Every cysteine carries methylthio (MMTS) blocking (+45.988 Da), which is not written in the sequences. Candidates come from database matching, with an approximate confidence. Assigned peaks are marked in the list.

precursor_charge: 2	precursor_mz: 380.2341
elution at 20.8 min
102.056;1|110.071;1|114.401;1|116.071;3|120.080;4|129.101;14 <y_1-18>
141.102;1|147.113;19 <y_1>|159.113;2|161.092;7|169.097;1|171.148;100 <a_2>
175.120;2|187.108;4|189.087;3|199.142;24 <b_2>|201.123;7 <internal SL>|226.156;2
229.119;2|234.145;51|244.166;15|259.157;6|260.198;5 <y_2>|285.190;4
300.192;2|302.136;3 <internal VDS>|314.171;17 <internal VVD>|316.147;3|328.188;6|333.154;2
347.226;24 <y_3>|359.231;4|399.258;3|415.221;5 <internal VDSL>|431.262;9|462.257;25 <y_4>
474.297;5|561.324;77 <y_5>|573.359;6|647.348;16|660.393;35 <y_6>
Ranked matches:
  VVVDSLK (prob. 0.99)
Monoisotopic mass: 758.4538 Da
Intensity explained: 68%
Bonds covered: 6 of 6
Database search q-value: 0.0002

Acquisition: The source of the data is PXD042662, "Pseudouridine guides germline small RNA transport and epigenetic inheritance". The specimen is from Arabidopsis thaliana. Sample details: extract: anti-GFP immunoprecipitation. Proteins were cut into peptides with trypsin. Acquired on Orbitrap Exploris 480.